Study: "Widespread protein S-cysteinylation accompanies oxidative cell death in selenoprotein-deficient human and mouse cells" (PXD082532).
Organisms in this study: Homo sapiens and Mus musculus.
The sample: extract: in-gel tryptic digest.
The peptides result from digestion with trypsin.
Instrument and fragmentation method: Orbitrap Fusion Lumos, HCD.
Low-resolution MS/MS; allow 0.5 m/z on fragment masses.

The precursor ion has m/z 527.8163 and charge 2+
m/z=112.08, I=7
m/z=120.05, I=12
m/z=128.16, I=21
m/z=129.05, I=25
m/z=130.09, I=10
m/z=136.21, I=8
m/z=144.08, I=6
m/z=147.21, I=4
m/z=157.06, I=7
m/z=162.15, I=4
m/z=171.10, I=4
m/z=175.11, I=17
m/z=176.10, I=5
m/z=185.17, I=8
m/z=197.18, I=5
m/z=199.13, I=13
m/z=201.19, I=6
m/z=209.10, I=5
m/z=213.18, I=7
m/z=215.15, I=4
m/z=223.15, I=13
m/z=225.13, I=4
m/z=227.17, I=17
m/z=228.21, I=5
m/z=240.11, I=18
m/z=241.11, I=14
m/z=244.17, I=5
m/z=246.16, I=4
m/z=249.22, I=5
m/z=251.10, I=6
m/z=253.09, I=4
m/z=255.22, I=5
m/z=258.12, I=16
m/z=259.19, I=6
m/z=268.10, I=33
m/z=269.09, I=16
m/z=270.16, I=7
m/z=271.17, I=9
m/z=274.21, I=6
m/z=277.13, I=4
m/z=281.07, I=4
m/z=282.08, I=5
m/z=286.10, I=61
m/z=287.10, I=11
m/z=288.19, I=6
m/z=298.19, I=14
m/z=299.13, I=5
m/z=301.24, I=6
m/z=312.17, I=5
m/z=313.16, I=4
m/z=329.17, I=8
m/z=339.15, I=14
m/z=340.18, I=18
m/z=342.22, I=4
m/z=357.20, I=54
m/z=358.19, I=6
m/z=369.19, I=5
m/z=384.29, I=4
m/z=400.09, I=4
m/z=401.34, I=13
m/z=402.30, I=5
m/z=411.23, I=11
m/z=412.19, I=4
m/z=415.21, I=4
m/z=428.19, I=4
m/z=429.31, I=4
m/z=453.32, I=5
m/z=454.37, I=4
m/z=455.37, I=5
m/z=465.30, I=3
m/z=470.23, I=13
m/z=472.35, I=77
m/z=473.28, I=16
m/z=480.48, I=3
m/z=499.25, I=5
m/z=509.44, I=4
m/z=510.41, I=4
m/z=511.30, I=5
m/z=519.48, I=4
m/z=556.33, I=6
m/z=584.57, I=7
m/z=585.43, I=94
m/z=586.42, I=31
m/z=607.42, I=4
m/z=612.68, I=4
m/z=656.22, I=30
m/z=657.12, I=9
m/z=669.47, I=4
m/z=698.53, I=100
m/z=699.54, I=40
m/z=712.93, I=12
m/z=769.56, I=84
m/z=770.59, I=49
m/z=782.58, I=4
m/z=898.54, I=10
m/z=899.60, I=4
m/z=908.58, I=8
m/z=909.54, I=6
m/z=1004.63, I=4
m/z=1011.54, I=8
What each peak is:
- a1, 129.05
- b1, 157.06
- y1, 175.11
- a2, 258.12
- b2-H2O, 268.10
- y2-NH3, 271.17
- b2, 286.10
- y2, 288.19
- a3, 329.17
- b3-H2O, 339.15
- b3-NH3, 340.18
- b3, 357.20
- b3 isotope, 358.19
- y3-NH3, 384.29
- y3, 401.34
- b4-NH3, 453.32
- b4, 470.23
- y4, 472.35
- y4 isotope, 473.28
- y5, 585.43
- y5 isotope, 586.42
- y6, 698.53
- y6 isotope, 699.54
- y7, 769.56
- y7 isotope, 770.59
- y8, 898.54
- y8 isotope, 899.60
Putative peptide: (+42.01)-NEALIALLR
Confidence: 80%
Alternatives: none close
Observed mass: 1053.618 Da